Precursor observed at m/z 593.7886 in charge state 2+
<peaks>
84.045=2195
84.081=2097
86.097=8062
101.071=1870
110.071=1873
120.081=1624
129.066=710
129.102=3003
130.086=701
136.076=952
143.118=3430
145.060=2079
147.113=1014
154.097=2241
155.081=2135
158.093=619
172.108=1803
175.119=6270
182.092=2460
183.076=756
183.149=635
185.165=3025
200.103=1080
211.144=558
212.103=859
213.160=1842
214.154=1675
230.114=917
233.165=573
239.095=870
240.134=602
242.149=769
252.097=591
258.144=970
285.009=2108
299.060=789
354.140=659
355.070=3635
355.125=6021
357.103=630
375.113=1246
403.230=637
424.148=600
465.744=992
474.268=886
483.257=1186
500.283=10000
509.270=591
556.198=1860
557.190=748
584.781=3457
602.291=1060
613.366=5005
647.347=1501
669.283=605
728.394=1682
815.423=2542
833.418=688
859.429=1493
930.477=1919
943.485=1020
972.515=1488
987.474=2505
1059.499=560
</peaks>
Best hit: QAD[Carbamidomethyl]SDIPLDR (confidence 90%)
Formula: C48H79N15O20
Calculated monoisotopic mass: 1185.5626 Da
Error: +0.1 ppm
Intensity explained: 54%
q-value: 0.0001
Organism: Homo sapiens
Labelled peaks: 84.045 is Imm-Q-NH3; 86.097 is Imm-L/I; 101.071 is a1; 158.093 is y1-NH3; 172.108 is a2; 175.119 is y1; 182.092 is b2-H2O; 183.076 is b2-NH3; 183.149 is int IP-CO; 200.103 is b2; 211.144 is int IP; 354.140 is b3-H2O; 355.125 is b3-NH3; 357.103 is int D[Carbamidomethyl]SD-H2O; 375.113 is int D[Carbamidomethyl]SD; 403.230 is y3; 483.257 is y4-NH3; 500.283 is y4; 556.198 is b5-H2O; 584.781 is prec-H2O++; 613.366 is y5; 669.283 is b6-H2O; 728.394 is y6; 815.423 is y7; 987.474 is y8

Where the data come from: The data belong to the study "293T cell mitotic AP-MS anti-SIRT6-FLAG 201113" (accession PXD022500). Taxonomy: Homo sapiens. Proteins were proteolysed with trypsin. Measured on Q Exactive HF (HCD).